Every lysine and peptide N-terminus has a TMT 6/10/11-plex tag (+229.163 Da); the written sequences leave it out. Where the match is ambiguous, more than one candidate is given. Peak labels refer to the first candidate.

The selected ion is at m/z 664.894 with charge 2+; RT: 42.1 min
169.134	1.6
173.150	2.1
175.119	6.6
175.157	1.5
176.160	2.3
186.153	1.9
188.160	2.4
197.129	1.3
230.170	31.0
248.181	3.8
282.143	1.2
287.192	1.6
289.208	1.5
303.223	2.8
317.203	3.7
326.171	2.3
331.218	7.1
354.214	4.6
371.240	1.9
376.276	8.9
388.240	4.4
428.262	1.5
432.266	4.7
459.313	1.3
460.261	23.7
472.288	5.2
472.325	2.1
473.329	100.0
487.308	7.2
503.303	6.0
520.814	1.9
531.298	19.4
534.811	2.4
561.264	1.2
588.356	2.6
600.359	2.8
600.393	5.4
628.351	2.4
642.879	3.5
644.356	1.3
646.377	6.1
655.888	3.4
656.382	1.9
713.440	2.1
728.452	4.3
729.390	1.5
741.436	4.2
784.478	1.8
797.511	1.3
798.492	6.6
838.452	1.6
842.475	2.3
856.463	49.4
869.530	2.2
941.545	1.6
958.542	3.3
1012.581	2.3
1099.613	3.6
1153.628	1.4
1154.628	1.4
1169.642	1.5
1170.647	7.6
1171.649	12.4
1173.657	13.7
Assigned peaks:
* 175.119 = y1 +R
* 371.240 = y3 +PV
* 472.288 = y4 +T
* 729.390 = y6 +QE
* 842.475 = y7 +L
* 941.545 = y8 +V
* 1012.581 = y9 +A
* 317.203 = b1 +S
* 388.240 = b2 +A
* 487.308 = b3 +V
* 600.393 = b4 +L
* 728.452 = b5 +Q
* 958.542 = b7 +ET
* 354.214 = y3-17
* 289.208 = a1
* 459.313 = a3
* 655.888 = precursor-18^2
* 656.382 = precursor-17^2
* 230.170 = tag ion
Top hit: SAVLQETPVR
Confidence in the match: 0.90
PTMs: only the fixed ones
Calculated mass: 1327.7663 Da
Intensity explained: 22%
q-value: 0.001
From protein: Solute carrier family 66 member 2 (BcDNA:SD10385, M9PEZ6)
Protein positions: 864-873
Protein's organism: Drosophila melanogaster
Observed mass: 1327.773 Da

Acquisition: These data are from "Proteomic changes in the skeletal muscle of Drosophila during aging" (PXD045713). This one is from Drosophila melanogaster. The sample: run type: fraction series; strain: w1118; material: thorax (skeletal muscle), male; mixed conditions: age 1 week and 8 weeks; fraction: 15. Protein cleavage by trypsin. The spectra come from Orbitrap Fusion, and fragmentation was by HCD.